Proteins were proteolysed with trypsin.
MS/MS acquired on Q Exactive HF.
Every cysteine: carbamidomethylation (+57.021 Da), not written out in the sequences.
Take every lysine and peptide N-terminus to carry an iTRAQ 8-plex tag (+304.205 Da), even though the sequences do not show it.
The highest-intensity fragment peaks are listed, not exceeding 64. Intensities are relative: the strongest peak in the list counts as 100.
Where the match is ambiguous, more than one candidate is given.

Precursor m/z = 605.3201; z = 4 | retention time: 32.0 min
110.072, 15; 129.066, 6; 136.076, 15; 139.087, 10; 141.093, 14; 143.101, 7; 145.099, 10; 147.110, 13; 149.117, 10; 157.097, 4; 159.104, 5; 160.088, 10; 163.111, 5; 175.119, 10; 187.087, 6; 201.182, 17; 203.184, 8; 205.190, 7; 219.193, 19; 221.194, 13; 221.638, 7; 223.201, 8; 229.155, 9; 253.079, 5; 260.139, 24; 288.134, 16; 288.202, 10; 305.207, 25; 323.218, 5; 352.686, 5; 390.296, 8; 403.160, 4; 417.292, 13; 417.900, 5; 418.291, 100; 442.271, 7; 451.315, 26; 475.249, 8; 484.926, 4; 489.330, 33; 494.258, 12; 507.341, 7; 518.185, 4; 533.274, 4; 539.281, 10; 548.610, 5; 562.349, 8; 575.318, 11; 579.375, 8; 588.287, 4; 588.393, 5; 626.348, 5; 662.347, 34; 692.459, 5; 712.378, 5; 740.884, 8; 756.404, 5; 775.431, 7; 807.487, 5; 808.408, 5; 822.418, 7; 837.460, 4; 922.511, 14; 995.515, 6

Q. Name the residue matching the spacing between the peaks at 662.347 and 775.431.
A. The separation is 113.084, consistent with leucine or isoleucine (L/I) at residue mass 113.084.

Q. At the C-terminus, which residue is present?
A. That is arginine (R).

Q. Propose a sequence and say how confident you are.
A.
- HFDKDGN[+0.9840]GYISSAELR | 0.95

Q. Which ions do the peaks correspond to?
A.
* 175.119 = y1
* 288.202 = y2
* 575.318 = y5
* 662.347 = y6
* 775.431 = y7
* 995.515 = y9
* 442.271 = b1
* 221.638 = b1++
* 352.686 = b3++
* 626.348 = b5++
* 417.900 = b5+++
* 712.378 = b7++
* 475.249 = b7+++
* 740.884 = b8++
* 494.258 = b8+++
* 822.418 = b9++
* 548.610 = b9+++
* 110.072 = immonium H
* 136.076 = immonium Y

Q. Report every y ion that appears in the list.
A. y1, y2, y5, y6, y7 and y9.

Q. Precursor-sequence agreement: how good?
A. Theoretical m/z 605.3182; mass error +3.2 ppm.